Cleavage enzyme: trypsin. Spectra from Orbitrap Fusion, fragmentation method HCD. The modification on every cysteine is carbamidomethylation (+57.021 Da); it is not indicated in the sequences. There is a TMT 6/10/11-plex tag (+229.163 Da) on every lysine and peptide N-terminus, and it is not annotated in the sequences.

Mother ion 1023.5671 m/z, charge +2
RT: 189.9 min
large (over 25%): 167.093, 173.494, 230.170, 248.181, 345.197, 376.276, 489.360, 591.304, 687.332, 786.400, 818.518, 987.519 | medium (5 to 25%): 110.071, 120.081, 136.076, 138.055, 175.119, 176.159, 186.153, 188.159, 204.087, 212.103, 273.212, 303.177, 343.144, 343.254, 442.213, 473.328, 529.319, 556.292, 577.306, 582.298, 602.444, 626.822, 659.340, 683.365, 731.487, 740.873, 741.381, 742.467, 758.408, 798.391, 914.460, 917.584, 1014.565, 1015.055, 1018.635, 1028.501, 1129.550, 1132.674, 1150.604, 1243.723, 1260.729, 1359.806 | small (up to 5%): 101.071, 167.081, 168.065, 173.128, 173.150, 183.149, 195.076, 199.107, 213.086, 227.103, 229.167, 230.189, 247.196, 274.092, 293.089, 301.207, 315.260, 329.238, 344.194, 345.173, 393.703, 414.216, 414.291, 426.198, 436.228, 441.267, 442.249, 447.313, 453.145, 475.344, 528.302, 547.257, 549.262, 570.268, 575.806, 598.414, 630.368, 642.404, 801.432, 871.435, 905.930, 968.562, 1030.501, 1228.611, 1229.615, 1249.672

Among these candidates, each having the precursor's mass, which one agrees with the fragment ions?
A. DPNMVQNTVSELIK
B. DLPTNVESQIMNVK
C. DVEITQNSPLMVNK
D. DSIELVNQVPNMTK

A, DPNMVQNTVSELIK. The matched b and y ions number 19 for A, 3 for B, 2 for C and 2 for D.

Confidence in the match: very strong
Peak assignments: imm(Q) 101.071, cleaved tag 230.170, int(PNM) 343.144, b1 345.197, y1 376.276, int(PNMV) 442.213, b2 442.249, y2 489.360, a3 528.302, b3 556.292, int(PNMVQ) 570.268, y3 602.444, a4 659.340, b4 687.332, y4 731.487, a5 758.408, b5 786.400, y5 818.518, b6 914.460, y6 917.584, precursor-H2O^2 1014.565, precursor-NH3^2 1015.055, y7 1018.635, b7 1028.501, b8 1129.550, y8 1132.674, b9 1228.611, b9+i 1229.615, y9 1260.729, y10 1359.806